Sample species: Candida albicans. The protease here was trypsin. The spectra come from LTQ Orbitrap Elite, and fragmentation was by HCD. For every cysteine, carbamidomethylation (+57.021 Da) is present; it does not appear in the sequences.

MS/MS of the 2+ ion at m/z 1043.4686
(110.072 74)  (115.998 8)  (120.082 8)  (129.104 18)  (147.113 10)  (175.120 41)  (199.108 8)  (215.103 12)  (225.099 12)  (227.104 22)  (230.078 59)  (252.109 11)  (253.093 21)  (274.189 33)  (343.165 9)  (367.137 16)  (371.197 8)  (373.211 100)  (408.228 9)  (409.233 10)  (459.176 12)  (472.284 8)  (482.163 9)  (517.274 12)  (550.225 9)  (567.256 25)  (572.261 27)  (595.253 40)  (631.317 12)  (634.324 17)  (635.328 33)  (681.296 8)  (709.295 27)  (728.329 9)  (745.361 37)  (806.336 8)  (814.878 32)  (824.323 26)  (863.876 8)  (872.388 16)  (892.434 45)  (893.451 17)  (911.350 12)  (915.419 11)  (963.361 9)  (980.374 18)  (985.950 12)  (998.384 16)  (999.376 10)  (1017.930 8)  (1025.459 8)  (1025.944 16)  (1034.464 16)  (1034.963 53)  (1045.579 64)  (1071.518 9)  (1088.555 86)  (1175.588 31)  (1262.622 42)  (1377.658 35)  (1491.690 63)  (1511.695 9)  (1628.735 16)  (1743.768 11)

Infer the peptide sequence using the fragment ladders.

With m/z 1043.4686 and charge 2+, the precursor has a neutral mass of 2084.923 Da.

Start at 19.018 (water plus a proton) and follow the y series from the C-terminus:
y1 175.120: +156.102 = R
y2 274.189: +99.069 = V
y4 517.274: +243.085 = a gap that could be D + Q, or E + N, or G + W
y5 631.317: +114.043 = N
y6 745.361: +114.044 = N
y7 892.434: +147.073 = F
y9 1088.555: +196.121 = a gap that could be P + V
y10 1175.588: +87.033 = S
y11 1262.622: +87.034 = S
y12 1377.658: +115.036 = D
y13 1491.690: +114.032 = N
y14 1628.735: +137.045 = H
y15 1743.768: +115.033 = D
Last y ion to MH+: 342.16 = a gap that could be R + W

In the b series, reading runs from the N-terminus and begins at a proton (1.007):
b2 230.078: +229.071 = a gap that could be D + N
b3 343.165: +113.087 = L/I
b5 595.253: +252.088 = a gap that could be D + H
b6 709.295: +114.042 = N
b7 824.323: +115.028 = D
b8 911.350: +87.027 = S
b9 998.384: +87.034 = S

Combined: {229.071}LDHNDSS{196.121}FNN{243.085}VR. These steps give only the mass of each gap. Any L could be I.

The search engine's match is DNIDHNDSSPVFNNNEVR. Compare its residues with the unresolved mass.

229.071: DN, 229.070 by calculation
196.121: PV, 196.121 by calculation
243.085: NE, 243.086 by calculation
Calculated mass 2084.915 Da; observed 2084.923 Da.

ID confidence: near certain, 99%
Annotation:
m/z 1088.555: y9+
m/z 110.072: H immonium
m/z 1491.690: y13+
m/z 230.078: b2+
m/z 1034.963: precursor-NH3++
m/z 892.434: y7+
m/z 1262.622: y11+
m/z 175.120: y1+
m/z 595.253: b5+
m/z 745.361: y6+
m/z 1377.658: y12+
m/z 274.189: y2+
m/z 814.878: y14++
m/z 1175.588: y10+
m/z 709.295: b6+
m/z 824.323: b7+
m/z 567.256: a5+
m/z 253.093: int. DH
m/z 980.374: b9-H2O+
m/z 1628.735: y14+
m/z 872.388: y15++
m/z 998.384: b9+
m/z 1034.464: precursor-H2O++
m/z 367.137: int. DHN
m/z 225.099: int. DH-CO
m/z 911.350: b8+
m/z 631.317: y5+
m/z 517.274: y4+
m/z 985.950: y17++
m/z 252.109: int. HN
m/z 1743.768: y15+
m/z 482.163: int. DHND
m/z 1071.518: y9-NH3+
m/z 343.165: b3+
m/z 728.329: y6-NH3+
m/z 120.082: F immonium
m/z 863.876: y15-NH3++
m/z 371.197: int. SSPV
m/z 681.296: a6+